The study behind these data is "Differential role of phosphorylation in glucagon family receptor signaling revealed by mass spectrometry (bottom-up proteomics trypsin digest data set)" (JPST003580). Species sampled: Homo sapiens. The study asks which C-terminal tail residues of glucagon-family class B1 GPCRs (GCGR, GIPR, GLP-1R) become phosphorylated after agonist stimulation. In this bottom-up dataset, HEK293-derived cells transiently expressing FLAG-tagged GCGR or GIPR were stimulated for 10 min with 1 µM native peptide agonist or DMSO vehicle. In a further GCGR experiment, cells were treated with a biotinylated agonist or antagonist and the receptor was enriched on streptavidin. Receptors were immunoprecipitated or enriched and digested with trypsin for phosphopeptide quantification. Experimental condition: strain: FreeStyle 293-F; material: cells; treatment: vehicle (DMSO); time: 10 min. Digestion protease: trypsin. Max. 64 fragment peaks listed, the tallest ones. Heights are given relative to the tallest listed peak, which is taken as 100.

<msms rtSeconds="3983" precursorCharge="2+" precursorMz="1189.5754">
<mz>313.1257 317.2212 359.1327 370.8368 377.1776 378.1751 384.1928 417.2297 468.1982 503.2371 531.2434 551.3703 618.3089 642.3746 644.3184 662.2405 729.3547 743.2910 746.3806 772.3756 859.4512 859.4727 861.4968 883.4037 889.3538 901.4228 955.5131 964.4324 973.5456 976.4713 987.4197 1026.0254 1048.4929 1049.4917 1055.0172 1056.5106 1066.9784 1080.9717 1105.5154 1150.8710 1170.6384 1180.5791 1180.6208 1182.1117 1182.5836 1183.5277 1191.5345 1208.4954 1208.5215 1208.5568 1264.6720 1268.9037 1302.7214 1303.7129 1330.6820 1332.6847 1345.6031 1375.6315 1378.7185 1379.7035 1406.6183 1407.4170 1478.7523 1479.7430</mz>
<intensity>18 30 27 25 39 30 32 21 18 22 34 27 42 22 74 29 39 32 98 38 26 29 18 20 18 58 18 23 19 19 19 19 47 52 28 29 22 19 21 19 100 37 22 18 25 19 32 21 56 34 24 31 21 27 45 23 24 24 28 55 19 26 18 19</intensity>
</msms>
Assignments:
- y3, 377.1776
- y5, 618.3089
- y6, 746.3806
- y7, 859.4727
- y10, 1170.6384
- y11, 1330.6820
- b5, 531.2434
- b6, 644.3184
- b7, 772.3756
- b8, 901.4228
- b9, 1048.4929
- b10, 1208.5215
- b12, 1406.6183
- y6-NH3, 729.3547
- y8-NH3, 955.5131
- b4-H2O, 384.1928
- b8-H2O, 883.4037
- prec-H2O(2+), 1180.5791
- b9 13C, 1049.4917
Proposed peptide: [Carbamidomethyl]-IGSSELQEFC[Carbamidomethyl]PTILQQLDSR
Assignment confidence: 75%